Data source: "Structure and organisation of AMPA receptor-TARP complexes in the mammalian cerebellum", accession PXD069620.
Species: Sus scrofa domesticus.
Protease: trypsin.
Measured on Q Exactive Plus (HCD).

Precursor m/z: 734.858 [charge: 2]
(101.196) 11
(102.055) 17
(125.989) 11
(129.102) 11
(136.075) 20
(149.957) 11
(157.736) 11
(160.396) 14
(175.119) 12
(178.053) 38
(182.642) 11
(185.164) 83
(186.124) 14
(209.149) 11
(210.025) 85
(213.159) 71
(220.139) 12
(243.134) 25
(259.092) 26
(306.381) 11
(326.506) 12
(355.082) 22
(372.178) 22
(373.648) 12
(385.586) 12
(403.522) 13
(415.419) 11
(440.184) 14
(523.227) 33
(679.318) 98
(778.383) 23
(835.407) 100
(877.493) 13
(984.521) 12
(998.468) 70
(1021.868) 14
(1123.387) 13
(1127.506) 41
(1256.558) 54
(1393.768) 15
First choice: VLEEYGVGVC(cam)STR (confidence 99%)
PTMs: carbamidomethylation on C10 | Molecular formula: C62H101N17O22S | Calculated monoisotopic mass: 1467.7028 Da | Intensity explained: 63% | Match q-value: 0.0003 | Measured neutral mass: 1467.701 Da | Stretches of unproven order: V1-L2, G8-V9, C10-T12
Fragment ions:
(101.196) 11 <unassigned>
(102.055) 17 <imm. E>
(125.989) 11 <unassigned>
(129.102) 11 <unassigned>
(136.075) 20 <imm. Y>
(149.957) 11 <unassigned>
(157.736) 11 <unassigned>
(160.396) 14 <unassigned>
(175.119) 12 <y1>
(178.053) 38 <unassigned>
(182.642) 11 <unassigned>
(185.164) 83 <a2>
(186.124) 14 <unassigned>
(209.149) 11 <unassigned>
(210.025) 85 <unassigned>
(213.159) 71 <b2>
(220.139) 12 <unassigned>
(243.134) 25 <internal LE>
(259.092) 26 <internal EE>
(306.381) 11 <unassigned>
(326.506) 12 <unassigned>
(355.082) 22 <unassigned>
(372.178) 22 <internal LEE>
(373.648) 12 <unassigned>
(385.586) 12 <unassigned>
(403.522) 13 <unassigned>
(415.419) 11 <unassigned>
(440.184) 14 <unassigned>
(523.227) 33 <y4>
(679.318) 98 <y6>
(778.383) 23 <y7>
(835.407) 100 <y8>
(877.493) 13 <unassigned>
(984.521) 12 <unassigned>
(998.468) 70 <y9>
(1021.868) 14 <unassigned>
(1123.387) 13 <unassigned>
(1127.506) 41 <y10>
(1256.558) 54 <y11>
(1393.768) 15 <unassigned>